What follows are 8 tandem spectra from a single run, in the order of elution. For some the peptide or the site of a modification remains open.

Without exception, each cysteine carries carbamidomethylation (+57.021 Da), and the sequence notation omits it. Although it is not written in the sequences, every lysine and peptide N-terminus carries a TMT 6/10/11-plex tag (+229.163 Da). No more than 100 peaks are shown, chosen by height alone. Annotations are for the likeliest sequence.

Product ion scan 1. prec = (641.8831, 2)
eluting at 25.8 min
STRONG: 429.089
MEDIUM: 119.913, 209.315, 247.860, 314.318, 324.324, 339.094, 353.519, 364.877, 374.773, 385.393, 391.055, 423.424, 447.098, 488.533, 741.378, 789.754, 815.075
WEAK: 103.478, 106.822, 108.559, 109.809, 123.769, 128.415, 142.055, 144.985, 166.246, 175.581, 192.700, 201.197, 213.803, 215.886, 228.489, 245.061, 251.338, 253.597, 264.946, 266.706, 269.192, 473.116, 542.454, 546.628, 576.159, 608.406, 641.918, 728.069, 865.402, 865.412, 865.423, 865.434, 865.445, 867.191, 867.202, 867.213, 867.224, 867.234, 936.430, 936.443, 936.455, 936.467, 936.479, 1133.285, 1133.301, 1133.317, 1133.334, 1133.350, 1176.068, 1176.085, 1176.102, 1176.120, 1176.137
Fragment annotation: no assignments
Call: unassigned
Observed mass: 1281.752 Da

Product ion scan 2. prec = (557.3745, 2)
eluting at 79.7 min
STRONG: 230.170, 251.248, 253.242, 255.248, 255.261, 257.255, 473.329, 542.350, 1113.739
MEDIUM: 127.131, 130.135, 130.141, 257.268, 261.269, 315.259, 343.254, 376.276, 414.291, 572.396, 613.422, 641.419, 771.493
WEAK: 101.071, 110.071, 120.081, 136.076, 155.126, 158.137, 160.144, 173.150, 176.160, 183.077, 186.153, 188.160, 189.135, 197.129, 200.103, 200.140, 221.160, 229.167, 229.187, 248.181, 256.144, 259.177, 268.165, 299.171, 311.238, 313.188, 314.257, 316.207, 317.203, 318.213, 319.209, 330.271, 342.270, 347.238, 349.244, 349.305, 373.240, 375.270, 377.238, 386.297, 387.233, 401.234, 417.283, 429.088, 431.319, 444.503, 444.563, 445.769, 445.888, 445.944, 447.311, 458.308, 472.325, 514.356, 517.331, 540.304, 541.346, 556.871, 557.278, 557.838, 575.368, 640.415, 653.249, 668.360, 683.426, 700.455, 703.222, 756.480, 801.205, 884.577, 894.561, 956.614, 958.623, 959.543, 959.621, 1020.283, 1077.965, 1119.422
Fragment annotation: no assignments
Call: unknown
Observed mass: 1112.734 Da

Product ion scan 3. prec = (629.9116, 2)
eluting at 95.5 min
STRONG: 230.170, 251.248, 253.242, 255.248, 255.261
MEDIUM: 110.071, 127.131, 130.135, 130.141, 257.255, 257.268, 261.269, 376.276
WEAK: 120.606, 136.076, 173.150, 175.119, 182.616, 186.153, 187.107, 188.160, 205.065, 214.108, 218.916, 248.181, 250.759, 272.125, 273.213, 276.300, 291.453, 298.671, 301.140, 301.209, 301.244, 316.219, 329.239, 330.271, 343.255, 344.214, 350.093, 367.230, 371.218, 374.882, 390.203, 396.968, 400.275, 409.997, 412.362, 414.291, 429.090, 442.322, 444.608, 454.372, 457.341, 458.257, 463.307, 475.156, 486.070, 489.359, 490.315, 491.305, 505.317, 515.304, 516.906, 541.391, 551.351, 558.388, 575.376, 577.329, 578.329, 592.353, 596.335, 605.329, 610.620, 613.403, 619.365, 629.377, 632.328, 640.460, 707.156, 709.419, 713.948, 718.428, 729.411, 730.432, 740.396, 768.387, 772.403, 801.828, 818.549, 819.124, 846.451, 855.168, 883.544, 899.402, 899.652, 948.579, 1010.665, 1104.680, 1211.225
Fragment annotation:
ion	m/z
y1	376.276
y2	491.305
y3	619.365
y4	718.428
b1	329.239
b2	442.322
b3	541.391
b4	640.460
b6	883.544
a1	301.244
intact tag	230.170
reporter	127.131
reporter	130.135
reporter	130.141
Call: VLVVQDK
Conf.: fair
Observed mass: 1257.809 Da

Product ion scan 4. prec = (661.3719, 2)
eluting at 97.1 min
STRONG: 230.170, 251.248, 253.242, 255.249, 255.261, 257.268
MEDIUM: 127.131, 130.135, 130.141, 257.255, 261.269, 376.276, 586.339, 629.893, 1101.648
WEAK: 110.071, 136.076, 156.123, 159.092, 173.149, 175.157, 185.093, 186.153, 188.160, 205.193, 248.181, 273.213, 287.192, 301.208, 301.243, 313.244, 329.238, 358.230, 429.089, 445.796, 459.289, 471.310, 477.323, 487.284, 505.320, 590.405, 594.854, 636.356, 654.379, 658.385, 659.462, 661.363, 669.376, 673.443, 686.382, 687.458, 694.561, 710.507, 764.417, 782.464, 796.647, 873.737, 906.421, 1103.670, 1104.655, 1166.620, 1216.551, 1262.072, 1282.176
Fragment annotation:
ion	m/z
y1	376.276
y2	505.320
y3	636.356
y4	764.417
b1	301.208
b2	487.284
b4	686.382
a1	273.213
a2	459.289
a4	658.385
immonium W	159.092
intact tag	230.170
reporter	127.131
reporter	130.135
reporter	130.141
Call: AWAQMEK
Conf.: fair
Observed mass: 1320.729 Da

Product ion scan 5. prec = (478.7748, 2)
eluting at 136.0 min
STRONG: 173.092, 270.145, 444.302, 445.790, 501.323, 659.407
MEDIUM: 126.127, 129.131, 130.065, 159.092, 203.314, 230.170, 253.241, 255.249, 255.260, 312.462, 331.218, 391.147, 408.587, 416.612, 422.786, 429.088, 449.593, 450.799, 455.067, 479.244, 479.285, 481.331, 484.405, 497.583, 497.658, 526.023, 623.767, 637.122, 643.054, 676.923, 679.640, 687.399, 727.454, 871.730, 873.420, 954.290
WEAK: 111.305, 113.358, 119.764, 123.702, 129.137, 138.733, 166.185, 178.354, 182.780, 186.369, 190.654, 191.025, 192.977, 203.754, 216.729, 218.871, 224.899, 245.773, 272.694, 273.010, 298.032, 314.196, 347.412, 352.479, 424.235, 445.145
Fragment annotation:
ion	m/z
y2	173.092
y3	270.145
b1	331.218
b2	444.302
b3	501.323
b4	687.399
a4	659.407
immonium W	159.092
intact tag	230.170
reporter	126.127
reporter	129.131
reporter	129.137
Call: TLGWPPG
Conf.: tentative
Observed mass: 955.535 Da

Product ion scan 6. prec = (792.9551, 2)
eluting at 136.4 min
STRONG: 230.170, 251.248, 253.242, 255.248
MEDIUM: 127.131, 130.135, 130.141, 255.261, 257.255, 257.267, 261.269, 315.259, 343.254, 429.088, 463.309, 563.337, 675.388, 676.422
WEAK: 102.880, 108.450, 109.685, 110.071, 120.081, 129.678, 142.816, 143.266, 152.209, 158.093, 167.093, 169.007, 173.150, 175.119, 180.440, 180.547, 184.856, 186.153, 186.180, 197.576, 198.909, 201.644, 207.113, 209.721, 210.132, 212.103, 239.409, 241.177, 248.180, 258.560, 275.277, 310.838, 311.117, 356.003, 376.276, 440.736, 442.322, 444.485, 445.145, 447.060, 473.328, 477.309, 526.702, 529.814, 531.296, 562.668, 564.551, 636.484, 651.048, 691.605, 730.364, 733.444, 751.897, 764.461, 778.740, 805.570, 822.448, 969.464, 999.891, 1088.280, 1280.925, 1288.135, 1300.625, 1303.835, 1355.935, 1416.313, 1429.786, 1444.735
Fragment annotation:
ion	m/z
y1	376.276
y2	463.309
y4	675.388
y5	822.448
b1	343.254
b3	563.337
b4	676.422
y8-H2O(2+)	531.296
a1	315.259
immonium F	120.081
intact tag	230.170
reporter	127.131
reporter	130.135
reporter	130.141
Call: IYGISFPDSK
Conf.: fair
Observed mass: 1583.896 Da

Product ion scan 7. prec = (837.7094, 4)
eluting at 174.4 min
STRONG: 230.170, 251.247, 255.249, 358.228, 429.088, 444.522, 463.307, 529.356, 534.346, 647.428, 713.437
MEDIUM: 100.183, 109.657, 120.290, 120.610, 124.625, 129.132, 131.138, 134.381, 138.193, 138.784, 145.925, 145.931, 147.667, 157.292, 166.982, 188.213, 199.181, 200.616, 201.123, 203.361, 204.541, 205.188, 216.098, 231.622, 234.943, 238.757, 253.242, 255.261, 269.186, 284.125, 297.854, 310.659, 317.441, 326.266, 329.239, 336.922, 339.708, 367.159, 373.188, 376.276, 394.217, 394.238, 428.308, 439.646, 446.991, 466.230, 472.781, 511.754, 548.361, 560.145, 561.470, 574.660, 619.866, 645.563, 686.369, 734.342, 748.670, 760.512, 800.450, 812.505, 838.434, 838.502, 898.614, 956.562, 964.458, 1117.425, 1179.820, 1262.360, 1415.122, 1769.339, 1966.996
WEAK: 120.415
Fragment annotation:
ion	m/z
y1	376.276
y2	463.307
y3	534.346
y4	647.428
y5	760.512
b1	329.239
b2	428.308
b3	529.356
b5	713.437
b6	812.505
b8	956.562
internal PGE	284.125
intact tag	230.170
reporter	129.132
reporter	131.138
Call: VVTPSVGSQTSSNPGETVQQDFILLASK
Conf.: good
Modifications: only the fixed ones
From protein: Acyl-CoA thioesterase 11 (A0A3Q2DA41)
Protein positions: 182-209
Observed mass: 3346.808 Da

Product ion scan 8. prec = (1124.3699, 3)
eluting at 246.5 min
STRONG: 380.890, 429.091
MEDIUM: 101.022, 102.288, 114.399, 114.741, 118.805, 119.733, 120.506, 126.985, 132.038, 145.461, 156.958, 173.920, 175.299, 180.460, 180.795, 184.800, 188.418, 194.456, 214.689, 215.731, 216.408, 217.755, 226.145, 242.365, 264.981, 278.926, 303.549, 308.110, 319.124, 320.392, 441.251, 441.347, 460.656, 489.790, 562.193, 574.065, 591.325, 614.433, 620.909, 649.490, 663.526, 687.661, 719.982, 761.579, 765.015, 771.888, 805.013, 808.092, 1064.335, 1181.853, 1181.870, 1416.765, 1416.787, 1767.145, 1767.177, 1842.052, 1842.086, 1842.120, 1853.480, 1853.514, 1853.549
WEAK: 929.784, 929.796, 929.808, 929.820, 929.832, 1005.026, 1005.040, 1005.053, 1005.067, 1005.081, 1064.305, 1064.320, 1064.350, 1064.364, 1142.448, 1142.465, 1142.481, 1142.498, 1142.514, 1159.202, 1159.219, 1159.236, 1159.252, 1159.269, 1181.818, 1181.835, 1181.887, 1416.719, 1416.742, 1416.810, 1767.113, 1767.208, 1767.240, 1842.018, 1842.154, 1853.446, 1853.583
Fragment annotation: no assignments
Call: not identified
Observed mass: 3370.088 Da

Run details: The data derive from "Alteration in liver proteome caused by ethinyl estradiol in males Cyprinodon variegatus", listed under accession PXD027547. Organism: Cyprinodon variegatus. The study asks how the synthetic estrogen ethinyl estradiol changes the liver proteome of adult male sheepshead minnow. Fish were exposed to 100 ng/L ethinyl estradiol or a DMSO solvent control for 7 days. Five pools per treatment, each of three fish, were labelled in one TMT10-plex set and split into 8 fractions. Experimental condition: run type: fraction series; material: liver; sex: male; TMT mix: 5 ethinyl estradiol 100 ng/L pools and 5 solvent control (DMSO) pools; time: 7 days exposure. The digesting enzyme was trypsin. What were the spectra measured on? LTQ Orbitrap Elite.